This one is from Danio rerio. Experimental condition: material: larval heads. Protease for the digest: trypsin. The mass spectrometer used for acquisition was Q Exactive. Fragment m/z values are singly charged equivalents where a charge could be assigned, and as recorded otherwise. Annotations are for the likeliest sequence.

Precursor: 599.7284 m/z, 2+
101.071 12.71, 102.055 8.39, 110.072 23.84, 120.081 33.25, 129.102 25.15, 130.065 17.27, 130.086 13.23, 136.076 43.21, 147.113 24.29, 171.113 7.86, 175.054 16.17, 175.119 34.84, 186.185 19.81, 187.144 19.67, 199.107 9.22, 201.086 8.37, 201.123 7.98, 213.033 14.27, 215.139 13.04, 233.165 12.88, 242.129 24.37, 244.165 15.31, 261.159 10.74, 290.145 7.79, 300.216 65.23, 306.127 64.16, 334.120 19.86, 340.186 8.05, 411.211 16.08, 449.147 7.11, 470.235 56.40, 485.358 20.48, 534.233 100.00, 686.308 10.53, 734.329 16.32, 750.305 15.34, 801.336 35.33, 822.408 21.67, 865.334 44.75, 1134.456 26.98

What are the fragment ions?
534.233 is y4 | 306.127 is a2 | 470.235 is y4-CH4SO | 865.334 is y7 | 801.336 is y7-CH4SO | 175.119 is y1 | 334.120 is b2 | 750.305 is y6 | 686.308 is y6-CH4SO | 290.145 is y2 | 449.147 is b3

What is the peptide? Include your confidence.
M[+15.9949]WDTDPM[+15.9949]DR, 0.99

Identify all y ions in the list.
y1, y2, y4, y6 and y7.

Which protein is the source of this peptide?
Macrophage-capping protein (scinla, A0JMJ1), residues 707 to 715.

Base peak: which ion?
The m/z 534.233 peak is y4, meaning the last 4 residues (PMDR), charge 1+.

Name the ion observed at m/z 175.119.
m/z 175.119 represents y1, namely the last residue (R), charge 1+.